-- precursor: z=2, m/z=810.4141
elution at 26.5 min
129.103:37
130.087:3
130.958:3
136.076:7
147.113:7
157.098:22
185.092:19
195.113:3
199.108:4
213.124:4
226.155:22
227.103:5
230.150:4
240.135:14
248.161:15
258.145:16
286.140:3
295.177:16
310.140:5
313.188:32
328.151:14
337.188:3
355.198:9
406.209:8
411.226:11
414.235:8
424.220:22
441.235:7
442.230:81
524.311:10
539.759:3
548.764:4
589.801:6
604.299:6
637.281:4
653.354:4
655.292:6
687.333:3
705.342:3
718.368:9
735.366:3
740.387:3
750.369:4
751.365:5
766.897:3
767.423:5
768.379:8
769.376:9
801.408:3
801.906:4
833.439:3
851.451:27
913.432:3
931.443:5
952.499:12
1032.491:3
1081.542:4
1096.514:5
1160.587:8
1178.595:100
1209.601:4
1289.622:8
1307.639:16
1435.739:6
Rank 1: SPKEPETPTELYTK
Match confidence: very high
PTMs: none | Molecular formula: C72H114N16O26 | Bond coverage: 12 of 13 | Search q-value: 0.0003 | Source protein: Filensin (BFSP1, Q12934) | Position in protein: 454-467 | Protein's organism: Homo sapiens | Observed mass: 1618.814 Da
Fragment annotation: 147.113 is y1, 248.161 is y2, 411.226 is y3, 524.311 is y4, 653.354 is y5, 851.451 is y7, 952.499 is y8, 1081.542 is y9, 1178.595 is y10, 589.801 is y10^2, 1307.639 is y11, 1435.739 is y12, 718.368 is y12^2, 766.897 is y13^2, 185.092 is b2, 313.188 is b3, 442.230 is b4, 769.376 is b7, 1096.514 is b10, 548.764 is b10^2, 1209.601 is b11, 129.103 is y1-18, 130.087 is y1-17, 230.150 is y2-18, 833.439 is y7-18, 1160.587 is y10-18, 1289.622 is y11-18, 295.177 is b3-18, 424.220 is b4-18, 751.365 is b7-18, 539.759 is b10-18^2, 157.098 is a2, 414.235 is a4, 801.408 is precursor-18^2, 801.906 is precursor-17^2, 199.108 is TP internal, 226.155 is PK internal, 227.103 is EP internal, 240.135 is KE-18 internal, 258.145 is KE internal, 310.140 is PET-18 internal, 328.151 is PET internal, 337.188 is PKE-18 internal, 355.198 is PKE internal, 441.235 is PTEL internal, 604.299 is PTELY internal, 655.292 is PETPTE internal, 705.342 is PTELYT internal, 136.076 is immonium Y

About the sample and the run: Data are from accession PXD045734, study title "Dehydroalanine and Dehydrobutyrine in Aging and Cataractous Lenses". The biological source of the sample is Homo sapiens. The sample: material: lens fiber cells; extract: urea-insoluble fraction. The digest was prepared with trypsin. The peptide ions were fragmented by HCD; the mass spectrometer was Q Exactive.